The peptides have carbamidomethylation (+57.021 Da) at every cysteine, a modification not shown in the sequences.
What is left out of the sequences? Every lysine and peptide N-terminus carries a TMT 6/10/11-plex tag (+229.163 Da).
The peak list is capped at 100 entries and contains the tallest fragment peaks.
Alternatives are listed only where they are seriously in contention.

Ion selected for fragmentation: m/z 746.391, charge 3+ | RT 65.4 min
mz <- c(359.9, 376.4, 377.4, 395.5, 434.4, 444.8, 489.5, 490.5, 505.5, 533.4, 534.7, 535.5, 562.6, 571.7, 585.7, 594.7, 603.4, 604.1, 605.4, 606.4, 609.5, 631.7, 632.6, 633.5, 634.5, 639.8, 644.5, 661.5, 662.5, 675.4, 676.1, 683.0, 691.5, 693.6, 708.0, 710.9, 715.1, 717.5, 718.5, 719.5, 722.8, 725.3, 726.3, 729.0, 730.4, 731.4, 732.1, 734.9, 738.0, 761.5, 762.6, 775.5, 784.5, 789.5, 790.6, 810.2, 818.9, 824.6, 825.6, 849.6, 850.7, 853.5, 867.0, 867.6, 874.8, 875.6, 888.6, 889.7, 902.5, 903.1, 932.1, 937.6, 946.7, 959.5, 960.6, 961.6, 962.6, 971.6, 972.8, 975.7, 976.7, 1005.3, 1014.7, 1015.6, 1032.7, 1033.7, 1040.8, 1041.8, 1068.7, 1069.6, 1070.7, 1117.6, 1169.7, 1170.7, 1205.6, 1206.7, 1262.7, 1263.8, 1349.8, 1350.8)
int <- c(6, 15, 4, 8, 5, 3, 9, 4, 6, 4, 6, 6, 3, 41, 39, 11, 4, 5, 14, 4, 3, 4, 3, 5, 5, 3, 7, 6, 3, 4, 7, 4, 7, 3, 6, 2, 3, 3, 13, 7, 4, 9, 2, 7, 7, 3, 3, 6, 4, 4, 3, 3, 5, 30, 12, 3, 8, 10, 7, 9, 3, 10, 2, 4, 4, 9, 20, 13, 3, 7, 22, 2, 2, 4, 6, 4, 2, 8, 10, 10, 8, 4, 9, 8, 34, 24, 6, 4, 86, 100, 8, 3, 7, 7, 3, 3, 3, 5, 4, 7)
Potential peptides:
* SSSNLAVSGHPFYQVSATR, probability 0.99
Share of listed intensity explained: 41%
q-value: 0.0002
Order not fixed by the main ion series: S1-N4, S16-R19
Annotated peaks: 376.4 = a2+ | 434.4 = y4+ | 533.4 = y5+ | 585.7 = b10++ | 603.4 = y10++ | 605.4 = b4+ | 606.4 = b4+ 13C | 644.5 = y6-NH3+ | 661.5 = y6+ | 662.5 = y6+ 13C | 675.4 = y12++ | 718.5 = b5+ | 719.5 = b5+ 13C | 725.3 = y13++ | 824.6 = y7+ | 825.6 = y7+ 13C | 888.6 = b7+ | 889.7 = b7+ 13C | 971.6 = y8+ | 972.8 = b17-H2O++ | 975.7 = b8+ | 1014.7 = b9-H2O+ | 1032.7 = b9+ | 1033.7 = b9+ 13C | 1068.7 = y9+ | 1169.7 = b10+ | 1262.7 = y11+ | 1349.8 = y12+

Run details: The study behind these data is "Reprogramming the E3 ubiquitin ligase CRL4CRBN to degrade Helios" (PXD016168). The sample under study is from Homo sapiens. Recorded for this sample: run type: fraction series; strain: Jurkat; material: cells; health: T-cell acute lymphoblastic leukemia cell line; time: 4 hours; tmt channels: vehicle (DMSO) x3, ALV1 1 µM, ALV2 1 µM; fraction: 16. Protease: trypsin. Measured on Orbitrap Fusion Lumos (CID). Expect fragment mass errors of up to 0.5 m/z.